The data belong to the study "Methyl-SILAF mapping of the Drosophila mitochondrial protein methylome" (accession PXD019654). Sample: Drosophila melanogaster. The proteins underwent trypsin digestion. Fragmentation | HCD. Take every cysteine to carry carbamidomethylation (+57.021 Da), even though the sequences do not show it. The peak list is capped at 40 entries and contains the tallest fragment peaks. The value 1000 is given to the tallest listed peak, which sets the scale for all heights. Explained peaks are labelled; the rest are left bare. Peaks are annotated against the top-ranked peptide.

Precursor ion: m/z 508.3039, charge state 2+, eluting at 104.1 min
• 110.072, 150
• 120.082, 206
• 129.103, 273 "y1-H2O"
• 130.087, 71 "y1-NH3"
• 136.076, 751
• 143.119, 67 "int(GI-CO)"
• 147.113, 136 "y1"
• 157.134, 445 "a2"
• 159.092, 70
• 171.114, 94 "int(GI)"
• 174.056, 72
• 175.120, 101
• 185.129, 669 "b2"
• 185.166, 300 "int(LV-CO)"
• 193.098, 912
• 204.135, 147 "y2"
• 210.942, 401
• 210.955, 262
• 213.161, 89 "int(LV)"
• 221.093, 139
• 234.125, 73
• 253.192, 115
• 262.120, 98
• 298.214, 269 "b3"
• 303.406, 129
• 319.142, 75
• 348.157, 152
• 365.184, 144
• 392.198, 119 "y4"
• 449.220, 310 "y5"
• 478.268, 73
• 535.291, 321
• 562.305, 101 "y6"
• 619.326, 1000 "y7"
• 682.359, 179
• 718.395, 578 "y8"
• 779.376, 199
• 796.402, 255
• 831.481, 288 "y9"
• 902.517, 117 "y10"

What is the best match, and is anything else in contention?
LALVGIGGMGK
Conf.: confident
Other contenders: nothing close

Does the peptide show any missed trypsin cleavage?
The peptide contains none.

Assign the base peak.
The peak at m/z 619.326 belongs to y7, i.e. the last 7 residues (GIGGMGK), charge 1+.

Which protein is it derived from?
Cytochrome c oxidase subunit 7A, mitochondrial (COX7A, Q9VHS2), residues 68 to 78.